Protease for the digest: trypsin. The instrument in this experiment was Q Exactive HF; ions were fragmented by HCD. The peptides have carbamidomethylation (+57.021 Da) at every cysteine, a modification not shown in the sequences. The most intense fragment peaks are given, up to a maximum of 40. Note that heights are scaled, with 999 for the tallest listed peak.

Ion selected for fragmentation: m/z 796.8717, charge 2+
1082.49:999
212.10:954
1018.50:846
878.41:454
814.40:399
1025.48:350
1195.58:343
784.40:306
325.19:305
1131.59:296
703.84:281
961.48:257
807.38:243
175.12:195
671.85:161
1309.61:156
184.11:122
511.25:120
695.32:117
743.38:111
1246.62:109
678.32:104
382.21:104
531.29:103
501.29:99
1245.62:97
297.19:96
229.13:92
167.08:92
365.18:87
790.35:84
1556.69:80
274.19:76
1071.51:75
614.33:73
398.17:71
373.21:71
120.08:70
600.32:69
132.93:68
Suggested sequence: GEPNLGFAEM[+15.9949]EQVR - 99%
Molecular formula: C67H105N19O24S
Matched intensity: 84%
Bond coverage: 11 of 13
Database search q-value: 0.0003
Observed mass: 1591.729 Da
Stretches of unproven order: G1-E2, E11-Q12
Fragment annotation:
y9 1082.49
int(PN) 212.10
y9-CH4SO 1018.50
y7 878.41
y7-CH4SO 814.40
y8 1025.48
y10 1195.58
int(PNL) 325.19
y10-CH4SO 1131.59
y12^2 703.84
y8-CH4SO 961.48
y6 807.38
y1 175.12
y11 1309.61
int(PN-CO) 184.11
b5 511.25
y12-NH3^2 695.32
y11-CH4SO 13C 1246.62
y5 678.32
int(PNLG) 382.21
y4 531.29
y11-CH4SO 1245.62
y6-NH3 790.35
y2 274.19
b4 398.17
imm(F) 120.08
int(PNLGFA) 600.32